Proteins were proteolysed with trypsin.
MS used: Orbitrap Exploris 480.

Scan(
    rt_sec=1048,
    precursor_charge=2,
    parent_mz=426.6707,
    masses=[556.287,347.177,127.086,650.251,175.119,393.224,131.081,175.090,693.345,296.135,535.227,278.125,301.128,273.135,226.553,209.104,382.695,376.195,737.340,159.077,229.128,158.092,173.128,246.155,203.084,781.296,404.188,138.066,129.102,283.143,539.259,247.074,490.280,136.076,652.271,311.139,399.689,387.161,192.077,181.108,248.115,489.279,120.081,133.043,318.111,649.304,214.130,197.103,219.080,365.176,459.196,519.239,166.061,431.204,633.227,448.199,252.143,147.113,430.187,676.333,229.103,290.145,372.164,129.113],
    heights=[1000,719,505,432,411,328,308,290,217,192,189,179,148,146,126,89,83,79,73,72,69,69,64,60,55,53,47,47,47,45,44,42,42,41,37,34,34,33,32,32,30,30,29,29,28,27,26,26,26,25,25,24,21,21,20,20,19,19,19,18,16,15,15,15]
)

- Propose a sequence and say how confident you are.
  {"AMDMNDR": "99%"}

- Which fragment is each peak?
  175.119 is y1 +R | 290.145 is y2 +D | 404.188 is y3 +N | 535.227 is y4 +M | 650.251 is y5 +D | 781.296 is y6 +M | 203.084 is b2 +AM | 318.111 is b3 +D | 158.092 is y1-NH3 | 387.161 is y3-NH3 | 633.227 is y5-NH3 | 175.090 is a2 | 129.113 is immonium R

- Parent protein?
  Formate--tetrahydrofolate ligase (fhs, H9UD42), residues 168 to 174.